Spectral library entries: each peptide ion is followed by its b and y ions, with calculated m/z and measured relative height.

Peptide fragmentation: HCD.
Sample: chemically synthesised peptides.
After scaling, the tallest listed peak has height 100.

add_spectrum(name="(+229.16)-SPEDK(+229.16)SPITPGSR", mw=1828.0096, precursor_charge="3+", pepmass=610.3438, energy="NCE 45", ms2=[
    (175.1190, 82, "y(1)"),
    (259.1401, 14, "y(5)^2+"),
    (262.1510, 6, "y(2)"),
    (317.2022, 100, "b(1)"),
    (319.1725, 7, "y(3)"),
    (416.2252, 82, "y(4)"),
    (508.2949, 29, "b(5)^2+"),
    (517.2729, 23, "y(5)"),
    (543.2976, 29, "b(3)"),
    (551.8109, 58, "b(6)^2+"),
    (586.3535, 51, "y(9)^2+"),
    (600.3373, 8, "b(7)^2+"),
    (630.3569, 7, "y(6)"),
    (643.8669, 11, "y(10)^2+"),
    (656.8793, 18, "b(8)^2+"),
    (658.3245, 79, "b(4)"),
    (707.4031, 2, "b(9)^2+"),
    (708.3882, 3, "y(11)^2+"),
    (727.4097, 54, "y(7)"),
    (756.9146, 26, "y(12)^2+"),
    (784.4402, 5, "b(11)^2+"),
    (814.4418, 35, "y(8)"),
    (827.9562, 8, "b(12)^2+"),
    (1015.5825, 25, "b(5)"),
    (1171.6996, 2, "y(9)")
])

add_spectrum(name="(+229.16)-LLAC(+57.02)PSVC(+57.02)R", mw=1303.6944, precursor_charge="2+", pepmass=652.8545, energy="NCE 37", ms2=[
    (175.1190, 82, "y(1)"),
    (335.1496, 8, "y(2)"),
    (343.2543, 100, "b(1)"),
    (456.3383, 47, "b(2)"),
    (527.3754, 45, "b(3)"),
    (618.3028, 31, "y(5)"),
    (687.4061, 65, "b(4)"),
    (778.3334, 15, "y(6)"),
    (849.3705, 46, "y(7)"),
    (871.4909, 34, "b(6)"),
    (962.4547, 73, "y(8)"),
    (970.5593, 59, "b(7)"),
    (1130.5900, 16, "b(8)")
])

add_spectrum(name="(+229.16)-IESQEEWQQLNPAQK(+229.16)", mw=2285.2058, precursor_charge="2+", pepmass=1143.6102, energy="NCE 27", ms2=[
    (343.2543, 15, "b(1)"),
    (376.2757, 37, "y(1)"),
    (472.2969, 19, "b(2)"),
    (504.3343, 21, "y(2)"),
    (559.3289, 7, "b(3)"),
    (575.3714, 5, "y(3)"),
    (672.4242, 100, "y(4)"),
    (687.3875, 10, "b(4)"),
    (786.4671, 41, "y(5)"),
    (816.4301, 15, "b(5)"),
    (899.5512, 16, "y(6)"),
    (945.4727, 27, "b(6)"),
    (972.4866, 1, "y(14)^2+"),
    (1027.6097, 16, "y(7)"),
    (1131.5520, 17, "b(7)"),
    (1155.6683, 14, "y(8)"),
    (1259.6106, 14, "b(8)"),
    (1341.7477, 9, "y(9)"),
    (1387.6691, 11, "b(9)"),
    (1470.7903, 5, "y(10)"),
    (1500.7532, 11, "b(10)"),
    (1614.7961, 18, "b(11)"),
    (1727.8914, 1, "y(12)"),
    (1782.8860, 2, "b(13)"),
    (1910.9446, 3, "b(14)"),
    (1943.9661, 1, "y(14)")
])

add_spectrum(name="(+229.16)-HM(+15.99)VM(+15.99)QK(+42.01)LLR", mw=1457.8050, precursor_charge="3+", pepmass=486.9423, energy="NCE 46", ms2=[
    (175.1190, 44, "y(1)"),
    (184.1182, 19, "b(1)^2+"),
    (257.6359, 19, "b(2)^2+"),
    (288.2030, 14, "y(2)"),
    (307.1701, 2, "b(3)^2+"),
    (367.2291, 100, "b(1)"),
    (401.2871, 18, "y(3)"),
    (514.2645, 10, "b(2)"),
    (571.3926, 10, "y(4)"),
    (613.3329, 2, "b(3)"),
    (699.4512, 6, "y(5)")
])

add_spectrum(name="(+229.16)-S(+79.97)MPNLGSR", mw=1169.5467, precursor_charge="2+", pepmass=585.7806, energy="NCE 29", ms2=[
    (175.1190, 10, "y(1)"),
    (262.1510, 1, "y(2)"),
    (319.1725, 3, "y(3)"),
    (397.1686, 11, "b(1)"),
    (432.2565, 2, "y(4)"),
    (528.2090, 2, "b(2)"),
    (546.2994, 100, "y(5)"),
    (643.3522, 15, "y(6)"),
    (739.3047, 3, "b(4)"),
    (774.3927, 9, "y(7)"),
    (852.3888, 2, "b(5)"),
    (909.4103, 1, "b(6)")
])

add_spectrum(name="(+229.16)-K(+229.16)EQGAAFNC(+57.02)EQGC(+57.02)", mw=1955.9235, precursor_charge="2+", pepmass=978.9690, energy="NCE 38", ms2=[
    (179.0485, 71, "y(1)"),
    (236.0699, 41, "y(2)"),
    (364.1285, 13, "y(3)"),
    (493.1711, 3, "y(4)"),
    (522.3161, 100, "b(6)^2+"),
    (587.4281, 32, "b(1)"),
    (595.8503, 46, "b(7)^2+"),
    (652.8718, 75, "b(8)^2+"),
    (653.2018, 2, "y(5)"),
    (716.4707, 25, "b(2)"),
    (732.8871, 24, "b(9)^2+"),
    (797.4084, 34, "b(10)^2+"),
    (844.5293, 16, "b(3)"),
    (861.4377, 10, "b(11)^2+"),
    (889.9484, 3, "b(12)^2+"),
    (901.5507, 18, "b(4)"),
    (972.5878, 33, "b(5)"),
    (1043.6250, 30, "b(6)"),
    (1190.6934, 14, "b(7)"),
    (1304.7363, 16, "b(8)"),
    (1464.7670, 2, "b(9)"),
    (1593.8096, 1, "b(10)")
])

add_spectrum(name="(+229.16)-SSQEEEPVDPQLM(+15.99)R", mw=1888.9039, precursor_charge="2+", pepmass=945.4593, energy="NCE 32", ms2=[
    (175.1190, 8, "y(1)"),
    (317.2022, 6, "b(1)"),
    (404.2343, 4, "b(2)"),
    (532.2928, 6, "b(3)"),
    (660.3497, 60, "y(5)"),
    (661.3354, 18, "b(4)"),
    (790.3781, 16, "b(5)"),
    (919.4206, 36, "b(6)"),
    (971.4979, 5, "y(8)"),
    (1016.4734, 3, "b(7)"),
    (1115.5417, 6, "b(8)"),
    (1229.5830, 5, "y(10)"),
    (1230.5687, 100, "b(9)"),
    (1455.6801, 1, "b(11)")
])